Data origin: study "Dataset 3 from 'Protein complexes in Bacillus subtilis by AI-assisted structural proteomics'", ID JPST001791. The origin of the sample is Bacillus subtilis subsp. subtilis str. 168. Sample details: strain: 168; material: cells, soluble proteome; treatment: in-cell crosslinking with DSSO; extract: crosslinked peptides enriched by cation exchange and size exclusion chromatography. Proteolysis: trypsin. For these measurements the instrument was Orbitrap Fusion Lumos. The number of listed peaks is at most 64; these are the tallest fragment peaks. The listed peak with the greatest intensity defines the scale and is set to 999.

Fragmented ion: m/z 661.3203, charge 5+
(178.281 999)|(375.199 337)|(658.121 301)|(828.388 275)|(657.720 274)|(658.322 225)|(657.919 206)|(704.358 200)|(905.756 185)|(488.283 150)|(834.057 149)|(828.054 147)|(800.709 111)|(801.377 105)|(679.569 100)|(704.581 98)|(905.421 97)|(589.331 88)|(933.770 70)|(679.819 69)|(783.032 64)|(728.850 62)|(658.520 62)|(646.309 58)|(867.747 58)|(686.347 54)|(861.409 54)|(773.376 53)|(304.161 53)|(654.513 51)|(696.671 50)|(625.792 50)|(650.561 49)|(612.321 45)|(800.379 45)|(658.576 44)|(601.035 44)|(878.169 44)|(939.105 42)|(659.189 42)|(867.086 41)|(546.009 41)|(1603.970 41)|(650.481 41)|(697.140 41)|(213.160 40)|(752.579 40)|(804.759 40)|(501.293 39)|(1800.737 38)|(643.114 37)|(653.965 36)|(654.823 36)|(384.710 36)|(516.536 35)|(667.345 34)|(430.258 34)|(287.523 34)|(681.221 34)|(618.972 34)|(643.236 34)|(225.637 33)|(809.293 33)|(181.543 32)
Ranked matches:
* GPHFFTLHEKFEELYDHAAETVDTIAER (prob. 0.90)
Modified residues: none
Calculated monoisotopic mass: 3301.5680 Da
Matched intensity: 41%
Backbone bonds with an ion: 7 of 27
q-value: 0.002
Species: Bacillus subtilis
Order not shown by the fragments: G1-E13, L14-T21, E27-R28
Annotated peaks: y2 = 304.161, y3 = 375.199, y4 = 488.283, y5 = 589.331, precursor-H2O⁵⁺ = 657.720, precursor-NH3⁵⁺ = 657.919, precursor-NH3⁵⁺ iso1 = 658.121, precursor-NH3⁵⁺ iso2 = 658.322, precursor-NH3⁵⁺ iso3 = 658.520, y6-H2O = 686.347, y6 = 704.358, b13²⁺ = 800.379, b21³⁺ = 834.057, b22³⁺ = 867.086, b23³⁺ = 905.421, b23³⁺ iso1 = 905.756, b24³⁺ = 939.105